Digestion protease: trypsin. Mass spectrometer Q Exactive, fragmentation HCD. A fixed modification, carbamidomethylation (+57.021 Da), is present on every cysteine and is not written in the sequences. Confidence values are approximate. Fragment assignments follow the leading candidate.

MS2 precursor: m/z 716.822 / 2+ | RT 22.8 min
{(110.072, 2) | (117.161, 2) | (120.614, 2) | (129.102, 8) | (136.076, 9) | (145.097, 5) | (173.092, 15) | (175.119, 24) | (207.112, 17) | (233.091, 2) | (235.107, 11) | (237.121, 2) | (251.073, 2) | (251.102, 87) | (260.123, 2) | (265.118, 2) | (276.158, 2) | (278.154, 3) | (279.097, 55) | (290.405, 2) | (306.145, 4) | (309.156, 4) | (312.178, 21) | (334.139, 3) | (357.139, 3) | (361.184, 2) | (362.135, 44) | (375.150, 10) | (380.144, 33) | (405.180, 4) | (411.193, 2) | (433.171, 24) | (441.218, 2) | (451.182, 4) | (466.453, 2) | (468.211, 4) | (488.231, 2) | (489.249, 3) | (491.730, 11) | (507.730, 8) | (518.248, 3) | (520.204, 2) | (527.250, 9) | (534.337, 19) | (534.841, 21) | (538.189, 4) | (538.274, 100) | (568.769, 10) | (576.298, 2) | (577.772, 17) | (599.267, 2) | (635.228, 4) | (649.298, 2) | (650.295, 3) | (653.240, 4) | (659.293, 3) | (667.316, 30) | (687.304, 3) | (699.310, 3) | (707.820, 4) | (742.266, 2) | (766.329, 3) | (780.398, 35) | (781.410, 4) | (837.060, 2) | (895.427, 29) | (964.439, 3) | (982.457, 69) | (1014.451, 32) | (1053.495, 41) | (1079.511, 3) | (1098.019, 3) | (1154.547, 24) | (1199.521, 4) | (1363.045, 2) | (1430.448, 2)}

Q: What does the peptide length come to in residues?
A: 12 amino acid residues.

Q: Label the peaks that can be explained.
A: imm(H) = 110.072; imm(Y) = 136.076; int. TA-28 = 145.097; int. TA = 173.092; y1 = 175.119; int. YT-28 = 237.121; a2 = 251.102; int. TAS = 260.123; int. YT = 265.118; b2 = 279.097; y2 = 312.178; b3-18 = 362.135; int. TASD = 375.150; b3 = 380.144; b4-18 = 433.171; y3 = 441.218; b4 = 451.182; y8^2 = 491.730; y9-18^2 = 518.248; b5-18 = 520.204; y9^2 = 527.250; y4 = 538.274; y10-18^2 = 568.769; y10^2 = 577.772; b6-18 = 635.228; y5-18 = 649.298; y5-17 = 650.295; b6 = 653.240; y5 = 667.316; precursor-18^2 = 707.820; b7 = 766.329; y6 = 780.398; y7 = 895.427; y8-18 = 964.439; y8 = 982.457; y9 = 1053.495; y10 = 1154.547

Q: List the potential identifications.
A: DYTASDLEPEHR (prob. 99%)

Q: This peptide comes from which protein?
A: Tyrosinase copper-binding domain-containing protein (PSYICH_LOCUS2862, A0A9P0CNQ5), residues 184 to 195; number of other genes with the same peptide: 2.

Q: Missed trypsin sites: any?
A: None.